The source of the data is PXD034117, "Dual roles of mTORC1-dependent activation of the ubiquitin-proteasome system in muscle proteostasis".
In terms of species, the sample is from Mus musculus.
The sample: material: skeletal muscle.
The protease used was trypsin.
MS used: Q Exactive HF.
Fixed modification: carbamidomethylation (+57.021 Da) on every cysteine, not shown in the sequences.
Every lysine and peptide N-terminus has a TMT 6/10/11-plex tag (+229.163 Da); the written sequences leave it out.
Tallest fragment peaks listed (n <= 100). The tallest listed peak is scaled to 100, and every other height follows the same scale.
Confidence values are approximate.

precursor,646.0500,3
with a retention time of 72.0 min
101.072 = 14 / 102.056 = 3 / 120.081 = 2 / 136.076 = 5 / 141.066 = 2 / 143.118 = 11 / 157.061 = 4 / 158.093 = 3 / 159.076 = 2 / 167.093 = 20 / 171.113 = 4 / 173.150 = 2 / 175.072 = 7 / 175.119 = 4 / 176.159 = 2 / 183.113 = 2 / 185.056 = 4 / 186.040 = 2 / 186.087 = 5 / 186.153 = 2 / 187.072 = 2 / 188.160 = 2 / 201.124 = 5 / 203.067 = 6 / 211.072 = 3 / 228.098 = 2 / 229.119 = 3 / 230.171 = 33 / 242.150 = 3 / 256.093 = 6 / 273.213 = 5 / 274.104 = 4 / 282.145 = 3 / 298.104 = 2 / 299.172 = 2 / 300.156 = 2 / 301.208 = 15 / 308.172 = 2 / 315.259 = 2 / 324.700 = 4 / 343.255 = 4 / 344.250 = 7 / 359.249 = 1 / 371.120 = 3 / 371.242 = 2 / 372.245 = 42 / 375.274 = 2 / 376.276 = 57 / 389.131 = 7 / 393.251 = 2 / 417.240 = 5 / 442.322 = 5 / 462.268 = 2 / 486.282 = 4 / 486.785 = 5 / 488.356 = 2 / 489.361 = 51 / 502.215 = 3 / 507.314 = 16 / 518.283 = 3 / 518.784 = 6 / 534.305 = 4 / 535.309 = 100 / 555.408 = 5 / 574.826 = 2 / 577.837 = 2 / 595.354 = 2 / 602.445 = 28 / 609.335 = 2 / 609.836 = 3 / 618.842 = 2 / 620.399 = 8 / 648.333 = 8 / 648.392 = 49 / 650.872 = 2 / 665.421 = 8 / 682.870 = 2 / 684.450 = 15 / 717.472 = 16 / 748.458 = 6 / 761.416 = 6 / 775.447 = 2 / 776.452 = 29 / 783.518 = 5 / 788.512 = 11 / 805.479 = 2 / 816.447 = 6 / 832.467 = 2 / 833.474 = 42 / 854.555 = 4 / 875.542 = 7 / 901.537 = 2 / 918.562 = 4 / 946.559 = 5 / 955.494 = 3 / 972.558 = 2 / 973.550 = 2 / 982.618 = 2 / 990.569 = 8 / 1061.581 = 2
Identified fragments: 376.28: y1+, 489.36: y2+, 602.45: y3+, 717.47: y4+, 788.51: y5+, 875.54: y6+, 990.57: y7+, 301.21: b1+, 372.25: b2+, 535.31: b3+, 648.39: b4+, 776.45: b5+, 833.47: b6+, 946.56: b7+, 1061.58: b8+, 359.25: y1-NH3+, 972.56: y7-H2O+, 973.55: y7-NH3+, 486.79: y7-H2O++, 816.45: b6-NH3+, 273.21: a1+, 344.25: a2+, 507.31: a3+, 620.40: a4+, 748.46: a5+, 805.48: a6+, 918.56: a7+, 141.07: internal-SA-H2O, 143.12: internal-GL-CO, 158.09: internal-QG-CO, 159.08: internal-SA, 171.11: internal-GL, 175.07: internal-N[+0.9840]S-CO, 185.06: internal-N[+0.9840]S-H2O, 186.09: internal-QG, 187.07: internal-AD, 201.12: internal-LN[+0.9840]-CO, 203.07: internal-N[+0.9840]S, 229.12: internal-LN[+0.9840], 242.15: internal-LQ, 256.09: internal-N[+0.9840]SA-H2O, 274.10: internal-N[+0.9840]SA, 299.17: internal-LQG, 300.16: internal-ADL, 389.13: internal-N[+0.9840]SAD, 101.07: imm Q, 136.08: imm Y, 230.17: tag ion
Top hit: AAYLQGLN[+0.9840]SADLLK (confidence 80%) / AAYLQGLNSADLLK picked at isotope +1 (confidence 10%)
A deamidated peptide is hard to tell from a heavier isotope of the unmodified one.
Taxon: Mus musculus